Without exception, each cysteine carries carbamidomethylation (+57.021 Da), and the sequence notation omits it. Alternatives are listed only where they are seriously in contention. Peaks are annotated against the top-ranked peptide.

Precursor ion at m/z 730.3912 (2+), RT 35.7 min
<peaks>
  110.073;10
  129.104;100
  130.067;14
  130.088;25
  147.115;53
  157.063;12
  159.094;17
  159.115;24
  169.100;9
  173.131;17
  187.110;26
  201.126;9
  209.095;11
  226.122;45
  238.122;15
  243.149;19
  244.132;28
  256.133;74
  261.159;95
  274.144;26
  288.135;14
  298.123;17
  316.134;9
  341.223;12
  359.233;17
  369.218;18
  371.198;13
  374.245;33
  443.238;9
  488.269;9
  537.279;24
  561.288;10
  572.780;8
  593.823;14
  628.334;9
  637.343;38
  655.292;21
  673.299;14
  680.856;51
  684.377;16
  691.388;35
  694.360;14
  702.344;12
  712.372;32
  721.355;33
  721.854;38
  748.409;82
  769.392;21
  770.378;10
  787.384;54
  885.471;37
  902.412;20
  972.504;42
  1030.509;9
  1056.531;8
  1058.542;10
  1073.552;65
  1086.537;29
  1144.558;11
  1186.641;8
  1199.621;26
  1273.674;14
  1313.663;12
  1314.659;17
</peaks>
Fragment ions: 129.104 [y1-H2O] | 261.159 [y2] | 748.409 [y7] | 256.133 [b3-H2O] | 1073.552 [y10] | 147.115 [y1] | 680.856 [y13++] | 972.504 [y9] | 637.343 [y12++] | 885.471 [y8] | 691.388 [y6] | 374.245 [y3] | 712.372 [b7] | 1086.537 [b11] | 244.132 [y2-NH3] | 274.144 [b3] | 1199.621 [b12] | 187.110 [b2] | 130.088 [y1-NH3] | 159.115 [a2] | 537.279 [y10++] | 769.392 [b8] | 243.149 [y2-H2O] | 369.218 [b4-H2O] | 173.131 [int(SI-CO)] | 1314.659 [b13 isotope] | 684.377 [a7] | 1273.674 [y12] | 593.823 [y11++] | 694.360 [b7-H2O] | 1313.663 [b13] | 1058.542 [a11] | 110.073 [Imm-H] | 169.100 [b2-H2O] | 201.126 [int(SI)] | 443.238 [y8++] | 628.334 [y12-H2O++] | 1186.641 [y11] | 1056.531 [y10-NH3]
Candidate: VSSITSHGPGYLNK
Reliability: 99%
Runners-up: -
PTMs: none
Elemental formula: C64H102N18O21
Monoisotopic mass: 1458.7467 Da
Error: +14.5 ppm
Intensity explained: 73%
Cleavages seen: 11 of 13
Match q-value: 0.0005
Observed mass: 1458.768 Da
Stretches of unproven order: P9-Y11

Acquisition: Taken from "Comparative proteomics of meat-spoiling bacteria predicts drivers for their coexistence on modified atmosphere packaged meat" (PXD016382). Sample details: material: bacterial cells; medium: meat simulation medium; time: exponential growth phase. Digest: trypsin. The measurements used Q Exactive HF-X as the mass spectrometer and HCD for fragmentation.